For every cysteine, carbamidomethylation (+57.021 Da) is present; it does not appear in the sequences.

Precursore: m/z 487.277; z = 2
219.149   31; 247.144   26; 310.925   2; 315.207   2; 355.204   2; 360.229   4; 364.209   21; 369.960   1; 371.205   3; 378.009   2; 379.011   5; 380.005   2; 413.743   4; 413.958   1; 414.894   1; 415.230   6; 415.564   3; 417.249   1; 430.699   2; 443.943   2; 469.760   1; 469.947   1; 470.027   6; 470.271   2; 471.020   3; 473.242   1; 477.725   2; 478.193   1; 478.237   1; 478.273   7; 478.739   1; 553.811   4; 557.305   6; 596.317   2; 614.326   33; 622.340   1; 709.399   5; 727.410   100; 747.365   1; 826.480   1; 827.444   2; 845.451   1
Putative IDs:
1) FVLGSVSHK (0.99)
Modifications: none; Molecular formula: C45H72N12O12; Explained intensity: 82%; Observed mass: 972.539 Da; Order not fixed by the main ion series: S7-H8
Matched peaks: a2 = 219.149; b2 = 247.144; y7-H2O 2+ = 355.204; b3 = 360.229; y7 2+ = 364.209; y3 = 371.205; y8 2+ = 413.743; b4 = 417.249; y4 = 470.271; p-H2O 2+ = 478.273; y5 = 557.305; y6-H2O = 596.317; y6 = 614.326; y7-H2O = 709.399; y7 = 727.410; y8 = 826.480; b8 = 827.444

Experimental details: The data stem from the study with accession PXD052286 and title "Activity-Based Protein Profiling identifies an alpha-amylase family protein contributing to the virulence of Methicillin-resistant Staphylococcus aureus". The sample originates from Staphylococcus aureus. Conditions of this sample: strain: USA300 JE2; material: cells; medium: tryptic soy agar with 100 mM MgCl2; time: 24 h growth; extract: streptavidin enrichment of probe-labelled proteins. Digestion enzyme: trypsin. MS/MS on LTQ Orbitrap, fragmentation by CID.